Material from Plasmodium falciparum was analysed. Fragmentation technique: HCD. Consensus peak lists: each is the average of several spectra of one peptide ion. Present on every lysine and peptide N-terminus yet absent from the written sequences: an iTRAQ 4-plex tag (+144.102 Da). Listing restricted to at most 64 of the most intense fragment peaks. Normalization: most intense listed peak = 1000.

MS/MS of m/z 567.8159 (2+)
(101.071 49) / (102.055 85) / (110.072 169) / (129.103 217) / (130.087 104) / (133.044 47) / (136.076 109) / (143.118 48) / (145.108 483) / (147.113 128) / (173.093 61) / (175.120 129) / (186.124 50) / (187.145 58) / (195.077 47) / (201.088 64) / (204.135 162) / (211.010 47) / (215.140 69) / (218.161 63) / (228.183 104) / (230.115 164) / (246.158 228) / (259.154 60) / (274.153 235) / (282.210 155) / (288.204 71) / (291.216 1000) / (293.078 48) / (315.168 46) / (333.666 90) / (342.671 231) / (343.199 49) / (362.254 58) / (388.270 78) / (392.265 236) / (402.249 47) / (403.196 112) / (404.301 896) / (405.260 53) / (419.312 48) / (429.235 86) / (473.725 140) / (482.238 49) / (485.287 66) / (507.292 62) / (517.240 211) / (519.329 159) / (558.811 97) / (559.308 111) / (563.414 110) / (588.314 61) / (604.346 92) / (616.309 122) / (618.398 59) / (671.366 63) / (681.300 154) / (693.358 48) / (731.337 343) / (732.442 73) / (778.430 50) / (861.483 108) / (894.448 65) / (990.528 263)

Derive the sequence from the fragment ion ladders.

The precursor, m/z 567.8159 with charge state 2+, has neutral mass 1133.617 Da.

y ladder (C-terminus first), start = water + proton (19.018):
y1 291.216: +272.198 = K(+144.10)
y2 404.301: +113.085 = L/I
y3 519.329: +115.028 = D
y4 618.398: +99.069 = V
y5 732.442: +114.044 = N
y6 861.483: +129.041 = E
Spacing between the final y ion and MH+: 273.14 = E with the terminal +144.10

For the b series, read from the N-terminus and start from a proton (1.007):
b1 274.153: +273.146 = E with the terminal +144.10
b2 403.196: +129.043 = E
b3 517.240: +114.044 = N
b4 616.309: +99.069 = V
b5 731.337: +115.028 = D
Gap from the last b ion to MH+ - H2O: 385.28 = a gap consistent with K(+144.10) + L/I

The peptide EENVDLK is the match, with a theoretical mass of 1133.617 Da. Telling L from I takes more than these masses.

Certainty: 0.99
Peak assignments:
- 291.22: y1
- 404.30: y2
- 145.11: whole tag
- 731.34: b5
- 274.15: b1
- 246.16: a1
- 517.24: b3
- 519.33: y3
- 616.31: b4
- 403.20: b2
- 559.31: precursor-NH3^2
- 861.48: y6
- 558.81: precursor-H2O^2
- 102.06: imm E
- 732.44: y5
- 588.31: a4
- 618.40: y4